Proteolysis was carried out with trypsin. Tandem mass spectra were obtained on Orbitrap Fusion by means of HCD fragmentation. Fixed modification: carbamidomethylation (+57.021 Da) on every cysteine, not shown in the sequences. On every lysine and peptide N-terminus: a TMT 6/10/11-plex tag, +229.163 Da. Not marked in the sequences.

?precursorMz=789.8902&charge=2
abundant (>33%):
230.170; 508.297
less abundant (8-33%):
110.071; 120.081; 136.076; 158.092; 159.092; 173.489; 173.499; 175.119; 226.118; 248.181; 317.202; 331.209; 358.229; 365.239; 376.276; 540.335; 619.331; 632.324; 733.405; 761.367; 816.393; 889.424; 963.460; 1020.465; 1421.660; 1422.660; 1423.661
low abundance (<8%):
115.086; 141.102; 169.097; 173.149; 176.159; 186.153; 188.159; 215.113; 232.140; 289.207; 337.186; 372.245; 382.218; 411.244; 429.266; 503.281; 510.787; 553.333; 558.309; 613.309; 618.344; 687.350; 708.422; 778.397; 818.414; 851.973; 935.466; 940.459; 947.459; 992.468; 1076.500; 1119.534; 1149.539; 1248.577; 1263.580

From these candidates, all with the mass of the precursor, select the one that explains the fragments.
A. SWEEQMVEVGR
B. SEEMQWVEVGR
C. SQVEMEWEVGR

A
b and y ions that find a matching peak: 14 for A, 7 for B and 6 for C.

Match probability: 99%
Matched peaks: y1-NH3 158.092, imm W 159.092, y1 175.119, y2-NH3 215.113, tag ion 230.170, y2 232.140, a1 289.207, b1 317.202, y3 331.209, b2 503.281, b3 632.324, b4 761.367, y7 818.414, b5 889.424, y8 947.459, a6 992.468, b6 1020.465, y9 1076.500, b7 1119.534, b8 1248.577